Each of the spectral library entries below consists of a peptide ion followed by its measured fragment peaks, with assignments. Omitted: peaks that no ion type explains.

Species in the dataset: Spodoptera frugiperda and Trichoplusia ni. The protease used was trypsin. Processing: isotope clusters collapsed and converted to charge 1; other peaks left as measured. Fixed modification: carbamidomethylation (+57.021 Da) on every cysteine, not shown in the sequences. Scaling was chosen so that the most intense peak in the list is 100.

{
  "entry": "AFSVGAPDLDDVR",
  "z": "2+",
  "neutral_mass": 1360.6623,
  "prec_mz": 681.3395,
  "ms2": [[274.187, 100, "y2"], [829.405, 83, "y7"], [957.463, 72, "y9"], [288.135, 53, "b3-H2O"], [120.081, 52, "imm. F"], [191.118, 51, "a2"], [219.113, 37, "b2"], [617.325, 33, "y5"], [306.145, 24, "b3"], [175.119, 23, "y1"], [159.113, 23, "int SV-CO"], [235.108, 20, "int FS"], [389.215, 18, "y3"], [1143.563, 18, "y11"], [244.129, 16, "int SVG"], [900.441, 13, "y8"], [1056.532, 11, "y10"], [187.108, 10, "int SV"], [556.224, 8, "int PDLDD"], [226.119, 8, "int GAP"], [315.165, 8, "int SVGA"], [217.098, 7, "int FS-H2O"], [213.087, 6, "int PD"], [732.352, 6, "y6"], [441.198, 6, "int PDLD"], [129.102, 5, "int VG-CO"], [387.202, 4, "b4-H2O"], [157.097, 4, "int VG"], [228.134, 4, "int VGA"], [326.169, 3, "int PDL"], [812.379, 3, "y7-NH3"], [504.242, 3, "y4"], [158.092, 3, "y1-NH3"], [940.438, 2, "y9-NH3"], [515.262, 2, "b6-H2O"]]
}
Conf.: 0.99

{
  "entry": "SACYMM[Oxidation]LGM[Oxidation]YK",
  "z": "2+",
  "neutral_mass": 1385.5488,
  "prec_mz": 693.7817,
  "ms2": [[133.043, 100, "imm. C(cam)"], [131.082, 40, "a2"], [136.076, 36, "imm. Y"], [129.102, 35, "y1-H2O"], [841.395, 33, "y7-CH4SO"], [147.113, 30, "y1"], [319.107, 26, "b3"], [159.077, 26, "b2"], [1004.457, 21, "y8-CH4SO"], [310.174, 20, "y2"], [514.233, 19, "y4"], [710.355, 19, "y6-CH4SO"], [627.318, 16, "y5"], [130.086, 16, "y1-NH3"], [450.232, 15, "y4-CH4SO"], [905.394, 13, "y7"], [563.319, 13, "y5-CH4SO"], [774.352, 10, "y6"]]
}
Conf.: 0.95